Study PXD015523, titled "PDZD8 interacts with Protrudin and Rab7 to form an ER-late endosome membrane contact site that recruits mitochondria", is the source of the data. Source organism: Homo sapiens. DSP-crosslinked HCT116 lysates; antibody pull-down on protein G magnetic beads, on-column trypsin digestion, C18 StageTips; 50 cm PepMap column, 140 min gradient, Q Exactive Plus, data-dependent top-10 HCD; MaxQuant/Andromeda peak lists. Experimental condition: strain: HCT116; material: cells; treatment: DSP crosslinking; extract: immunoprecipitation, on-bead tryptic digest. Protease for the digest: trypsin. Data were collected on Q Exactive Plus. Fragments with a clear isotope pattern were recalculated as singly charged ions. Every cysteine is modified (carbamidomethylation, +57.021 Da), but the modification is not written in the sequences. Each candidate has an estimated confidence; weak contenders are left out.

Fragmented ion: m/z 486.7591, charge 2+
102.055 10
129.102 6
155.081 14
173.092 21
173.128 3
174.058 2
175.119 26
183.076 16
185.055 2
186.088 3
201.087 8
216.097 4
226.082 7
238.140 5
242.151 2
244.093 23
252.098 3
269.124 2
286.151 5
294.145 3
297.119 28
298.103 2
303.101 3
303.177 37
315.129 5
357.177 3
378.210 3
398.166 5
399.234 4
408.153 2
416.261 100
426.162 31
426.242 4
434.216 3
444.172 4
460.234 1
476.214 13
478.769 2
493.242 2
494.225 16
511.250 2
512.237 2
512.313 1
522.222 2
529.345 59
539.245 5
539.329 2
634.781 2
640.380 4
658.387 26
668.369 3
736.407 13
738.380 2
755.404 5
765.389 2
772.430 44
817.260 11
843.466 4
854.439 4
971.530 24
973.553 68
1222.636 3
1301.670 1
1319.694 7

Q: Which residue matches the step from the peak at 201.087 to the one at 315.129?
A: For a gap of 114.042, the match is asparagine (N), with residue mass 114.043.

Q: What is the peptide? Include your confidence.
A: {"EANEILQR": "99%"}

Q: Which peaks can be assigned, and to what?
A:
102.055 → a1
173.092 → a2
175.119 → y1
183.076 → b2-18
186.088 → internal AN
201.087 → b2
216.097 → internal NE-28
226.082 → internal NE-18
242.151 → internal LQ
244.093 → internal NE
286.151 → y2-17
297.119 → b3-18
298.103 → b3-17
303.177 → y2
315.129 → b3
357.177 → internal NEI
378.210 → y6-17(2+)
399.234 → y3-17
416.261 → y3
426.162 → b4-18
444.172 → b4
512.313 → y4-17
529.345 → y4
539.245 → b5-18
640.380 → y5-18
658.387 → y5
755.404 → y6-17
772.430 → y6
843.466 → y7

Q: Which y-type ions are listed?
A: y1, y2, y3, y4, y5, y6 and y7.

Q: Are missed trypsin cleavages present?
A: None present.